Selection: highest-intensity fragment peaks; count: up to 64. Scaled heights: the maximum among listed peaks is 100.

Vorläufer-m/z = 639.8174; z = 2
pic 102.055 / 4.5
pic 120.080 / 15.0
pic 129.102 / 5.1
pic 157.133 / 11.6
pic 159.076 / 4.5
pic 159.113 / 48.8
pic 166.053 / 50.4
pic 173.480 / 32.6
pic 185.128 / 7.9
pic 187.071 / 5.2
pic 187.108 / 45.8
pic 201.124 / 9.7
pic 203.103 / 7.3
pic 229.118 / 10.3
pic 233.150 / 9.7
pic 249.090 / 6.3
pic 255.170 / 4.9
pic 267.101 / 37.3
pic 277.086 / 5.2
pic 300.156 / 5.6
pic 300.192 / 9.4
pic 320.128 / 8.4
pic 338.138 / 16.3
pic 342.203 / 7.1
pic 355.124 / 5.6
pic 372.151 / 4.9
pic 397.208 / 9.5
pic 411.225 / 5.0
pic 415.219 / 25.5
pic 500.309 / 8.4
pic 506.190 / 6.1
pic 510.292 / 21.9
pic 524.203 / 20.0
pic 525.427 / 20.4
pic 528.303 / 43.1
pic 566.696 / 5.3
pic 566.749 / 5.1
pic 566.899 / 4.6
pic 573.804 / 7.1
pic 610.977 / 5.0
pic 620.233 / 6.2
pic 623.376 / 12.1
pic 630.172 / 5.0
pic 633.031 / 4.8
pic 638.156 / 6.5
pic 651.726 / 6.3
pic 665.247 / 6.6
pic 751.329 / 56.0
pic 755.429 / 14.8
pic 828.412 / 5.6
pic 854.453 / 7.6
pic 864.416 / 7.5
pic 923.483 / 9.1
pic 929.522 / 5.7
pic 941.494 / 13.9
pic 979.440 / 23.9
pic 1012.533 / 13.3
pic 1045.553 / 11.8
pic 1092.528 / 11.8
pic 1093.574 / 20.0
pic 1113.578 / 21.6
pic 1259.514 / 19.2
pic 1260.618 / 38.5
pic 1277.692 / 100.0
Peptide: SVIDIINGEATM(+15.99)
Posterior probability: 99%
PTMs: oxidation on M12
Formula: C53H91N13O21S
Calculated monoisotopic mass: 1277.6173 Da
Explained intensity: 60%
Bond coverage: 8 of 11
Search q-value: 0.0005
From protein: COP9 signalosome complex subunit 6 (COPS6, Q7L5N1)
Organism: Homo sapiens
Peaks accounted for: 102.055 [imm(E)], 159.076 [internal-GE-CO], 159.113 [a2], 166.053 [y1], 187.071 [internal-GE], 187.108 [b2], 201.124 [internal-ID-CO], 203.103 [y2-CH4SO], 229.118 [internal-ID], 249.090 [y2-H2O], 267.101 [y2], 300.192 [b3], 320.128 [y3-H2O], 338.138 [y3], 342.203 [internal-IDI], 372.151 [internal-NGEA], 397.208 [b4-H2O], 415.219 [b4], 500.309 [a5], 506.190 [y5-H2O], 510.292 [b5-H2O], 524.203 [y5], 528.303 [b5], 620.233 [y6-H2O], 623.376 [b6-H2O], 751.329 [y7], 755.429 [b7], 864.416 [y8], 923.483 [b9-H2O], 941.494 [b9], 979.440 [y9], 1012.533 [b10], 1092.528 [y10], 1113.578 [b11]

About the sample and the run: Sample species: Homo sapiens. No digest: the peptides were measured without adding a protease. Note that the instrument was Orbitrap Fusion.